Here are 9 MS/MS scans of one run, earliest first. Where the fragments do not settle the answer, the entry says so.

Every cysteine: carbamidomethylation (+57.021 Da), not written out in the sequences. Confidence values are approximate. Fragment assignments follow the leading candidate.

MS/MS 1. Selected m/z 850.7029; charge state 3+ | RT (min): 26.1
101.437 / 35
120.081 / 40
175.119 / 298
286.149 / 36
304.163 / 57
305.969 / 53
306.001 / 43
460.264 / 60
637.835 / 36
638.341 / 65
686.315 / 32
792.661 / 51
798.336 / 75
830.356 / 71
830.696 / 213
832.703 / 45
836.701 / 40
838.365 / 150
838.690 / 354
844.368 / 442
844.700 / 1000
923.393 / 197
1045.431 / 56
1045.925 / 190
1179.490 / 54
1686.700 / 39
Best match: unidentified

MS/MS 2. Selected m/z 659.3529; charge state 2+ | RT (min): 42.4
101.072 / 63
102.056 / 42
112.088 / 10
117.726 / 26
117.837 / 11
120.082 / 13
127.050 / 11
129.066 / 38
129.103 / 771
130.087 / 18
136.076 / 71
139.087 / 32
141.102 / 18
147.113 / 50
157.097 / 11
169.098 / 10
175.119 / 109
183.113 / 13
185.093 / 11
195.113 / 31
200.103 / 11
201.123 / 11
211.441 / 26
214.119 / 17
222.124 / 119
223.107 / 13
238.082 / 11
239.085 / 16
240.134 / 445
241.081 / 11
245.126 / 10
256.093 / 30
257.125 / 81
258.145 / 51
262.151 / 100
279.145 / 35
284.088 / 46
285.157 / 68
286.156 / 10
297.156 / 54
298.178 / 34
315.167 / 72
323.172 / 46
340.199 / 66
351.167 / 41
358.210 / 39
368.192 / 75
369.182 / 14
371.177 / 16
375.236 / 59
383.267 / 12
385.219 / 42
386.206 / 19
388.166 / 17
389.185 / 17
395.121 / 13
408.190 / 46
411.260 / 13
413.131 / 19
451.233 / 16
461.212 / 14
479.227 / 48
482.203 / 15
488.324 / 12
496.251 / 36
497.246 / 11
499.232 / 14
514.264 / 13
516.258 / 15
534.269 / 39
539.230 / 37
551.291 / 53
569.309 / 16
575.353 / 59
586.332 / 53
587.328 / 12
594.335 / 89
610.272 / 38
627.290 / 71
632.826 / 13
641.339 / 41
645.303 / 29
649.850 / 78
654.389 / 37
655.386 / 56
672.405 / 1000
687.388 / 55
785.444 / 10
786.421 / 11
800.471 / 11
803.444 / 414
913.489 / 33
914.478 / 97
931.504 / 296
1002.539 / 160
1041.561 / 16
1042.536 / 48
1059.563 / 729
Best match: unassigned

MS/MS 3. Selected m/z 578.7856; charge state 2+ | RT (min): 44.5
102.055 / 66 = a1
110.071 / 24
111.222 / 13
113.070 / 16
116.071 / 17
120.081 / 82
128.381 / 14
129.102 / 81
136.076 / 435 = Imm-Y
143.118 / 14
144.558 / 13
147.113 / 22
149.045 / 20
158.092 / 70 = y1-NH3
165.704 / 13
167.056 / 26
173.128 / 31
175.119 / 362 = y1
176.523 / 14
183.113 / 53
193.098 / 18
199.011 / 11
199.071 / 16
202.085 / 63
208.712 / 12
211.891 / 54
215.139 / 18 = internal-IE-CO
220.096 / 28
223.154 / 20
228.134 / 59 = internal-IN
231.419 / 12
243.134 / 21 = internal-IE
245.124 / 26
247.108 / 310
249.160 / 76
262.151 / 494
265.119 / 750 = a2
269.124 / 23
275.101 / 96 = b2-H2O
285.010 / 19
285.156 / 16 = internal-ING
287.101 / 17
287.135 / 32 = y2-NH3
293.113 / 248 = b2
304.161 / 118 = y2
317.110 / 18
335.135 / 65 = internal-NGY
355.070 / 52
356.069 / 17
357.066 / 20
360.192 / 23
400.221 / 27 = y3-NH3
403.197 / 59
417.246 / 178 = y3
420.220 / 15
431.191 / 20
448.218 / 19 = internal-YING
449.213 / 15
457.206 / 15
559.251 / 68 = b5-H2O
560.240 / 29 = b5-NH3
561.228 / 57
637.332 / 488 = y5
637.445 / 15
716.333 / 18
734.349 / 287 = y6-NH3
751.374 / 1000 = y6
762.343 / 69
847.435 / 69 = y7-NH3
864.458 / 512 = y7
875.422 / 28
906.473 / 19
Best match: EYINGYIER (high)
Explained intensity: 70%
Residues whose order the peaks leave open: E1-Y2, G5-Y6

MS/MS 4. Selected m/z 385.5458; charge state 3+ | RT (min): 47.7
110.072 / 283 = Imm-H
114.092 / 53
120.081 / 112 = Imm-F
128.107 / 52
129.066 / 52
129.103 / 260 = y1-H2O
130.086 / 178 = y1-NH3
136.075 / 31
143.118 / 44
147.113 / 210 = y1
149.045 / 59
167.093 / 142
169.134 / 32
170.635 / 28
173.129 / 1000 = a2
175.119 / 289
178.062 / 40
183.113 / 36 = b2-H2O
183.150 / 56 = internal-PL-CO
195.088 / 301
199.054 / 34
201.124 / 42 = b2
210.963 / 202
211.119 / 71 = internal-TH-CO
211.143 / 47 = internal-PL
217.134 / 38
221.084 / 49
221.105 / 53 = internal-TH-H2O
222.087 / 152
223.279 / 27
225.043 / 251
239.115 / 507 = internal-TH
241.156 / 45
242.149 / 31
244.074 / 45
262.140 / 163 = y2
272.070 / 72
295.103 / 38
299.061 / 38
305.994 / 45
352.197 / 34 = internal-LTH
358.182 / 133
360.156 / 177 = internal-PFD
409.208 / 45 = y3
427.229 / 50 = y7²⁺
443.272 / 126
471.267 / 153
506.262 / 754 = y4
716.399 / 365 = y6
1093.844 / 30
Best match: SLTHPLPFDK (high)
Explained intensity: 63%
Residues whose order the peaks leave open: S1-L2, P5-L6

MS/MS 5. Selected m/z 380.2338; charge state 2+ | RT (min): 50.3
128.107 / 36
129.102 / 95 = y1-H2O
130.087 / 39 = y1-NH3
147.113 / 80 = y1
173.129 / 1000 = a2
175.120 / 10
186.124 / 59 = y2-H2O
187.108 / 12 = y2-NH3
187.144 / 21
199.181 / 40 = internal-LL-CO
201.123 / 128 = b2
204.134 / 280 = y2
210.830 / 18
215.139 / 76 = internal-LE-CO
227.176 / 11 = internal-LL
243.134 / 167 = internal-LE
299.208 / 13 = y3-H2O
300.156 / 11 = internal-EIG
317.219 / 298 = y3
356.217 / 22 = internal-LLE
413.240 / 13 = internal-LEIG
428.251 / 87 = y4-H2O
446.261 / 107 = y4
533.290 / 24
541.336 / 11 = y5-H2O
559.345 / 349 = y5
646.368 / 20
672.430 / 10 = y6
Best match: SLLEIGK (high)
Explained intensity: 96%
Residues whose order the peaks leave open: none

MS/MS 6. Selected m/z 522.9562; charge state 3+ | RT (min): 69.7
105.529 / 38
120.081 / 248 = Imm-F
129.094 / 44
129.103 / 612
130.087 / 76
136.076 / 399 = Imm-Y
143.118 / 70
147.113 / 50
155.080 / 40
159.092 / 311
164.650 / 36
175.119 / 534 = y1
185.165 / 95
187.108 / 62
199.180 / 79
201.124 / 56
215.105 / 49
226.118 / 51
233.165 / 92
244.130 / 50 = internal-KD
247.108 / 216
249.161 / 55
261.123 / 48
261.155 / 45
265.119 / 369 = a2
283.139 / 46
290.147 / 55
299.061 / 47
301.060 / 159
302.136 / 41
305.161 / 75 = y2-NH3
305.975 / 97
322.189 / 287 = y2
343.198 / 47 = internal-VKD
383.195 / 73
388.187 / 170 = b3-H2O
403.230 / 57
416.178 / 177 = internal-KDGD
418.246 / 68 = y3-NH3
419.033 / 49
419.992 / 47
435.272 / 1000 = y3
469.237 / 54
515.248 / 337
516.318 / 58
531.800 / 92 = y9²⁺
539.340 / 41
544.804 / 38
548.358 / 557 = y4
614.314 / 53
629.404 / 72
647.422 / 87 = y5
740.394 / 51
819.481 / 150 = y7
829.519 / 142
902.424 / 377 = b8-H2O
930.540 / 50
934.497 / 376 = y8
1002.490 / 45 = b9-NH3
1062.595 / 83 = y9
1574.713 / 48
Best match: EYIVKDGDVILFR (high)
Explained intensity: 58%
Residues whose order the peaks leave open: E1-V4, G7-D8
Looks chimeric with: VDSLLIIDR [z=2] - 215.105 b2, 290.147 y2, 302.136 b3, 403.230 y3, 516.318 y4, 829.519 y7

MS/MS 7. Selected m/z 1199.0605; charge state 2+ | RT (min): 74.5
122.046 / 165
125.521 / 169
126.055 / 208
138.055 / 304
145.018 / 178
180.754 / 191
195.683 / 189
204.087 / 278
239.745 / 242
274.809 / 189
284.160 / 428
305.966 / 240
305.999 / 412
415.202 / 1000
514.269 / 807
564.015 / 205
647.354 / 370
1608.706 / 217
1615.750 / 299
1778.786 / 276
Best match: no reliable match

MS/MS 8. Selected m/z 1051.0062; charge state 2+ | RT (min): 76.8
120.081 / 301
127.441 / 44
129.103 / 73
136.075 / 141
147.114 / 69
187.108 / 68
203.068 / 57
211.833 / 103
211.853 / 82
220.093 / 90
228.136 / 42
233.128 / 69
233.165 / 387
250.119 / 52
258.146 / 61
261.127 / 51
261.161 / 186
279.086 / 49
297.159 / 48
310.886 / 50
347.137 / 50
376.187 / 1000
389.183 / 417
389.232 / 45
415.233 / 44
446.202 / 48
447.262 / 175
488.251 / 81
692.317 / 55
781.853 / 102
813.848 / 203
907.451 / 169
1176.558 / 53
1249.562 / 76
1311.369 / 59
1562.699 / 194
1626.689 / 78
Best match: unidentified

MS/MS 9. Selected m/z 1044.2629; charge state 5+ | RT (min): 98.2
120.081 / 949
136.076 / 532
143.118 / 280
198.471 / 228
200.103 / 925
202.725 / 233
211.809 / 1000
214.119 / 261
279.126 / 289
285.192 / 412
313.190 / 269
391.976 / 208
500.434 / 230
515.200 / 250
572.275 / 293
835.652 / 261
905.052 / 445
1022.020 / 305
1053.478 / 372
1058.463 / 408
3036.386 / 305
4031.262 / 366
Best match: unassigned

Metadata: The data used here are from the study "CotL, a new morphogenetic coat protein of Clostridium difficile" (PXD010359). Sample origin: Clostridioides difficile 630. Sample conditions: strain: 630; material: spores; extract: total spore proteins, urea 8 M. The enzyme used for digestion was trypsin. The peptide ions were fragmented by HCD; the mass spectrometer was Q Exactive HF.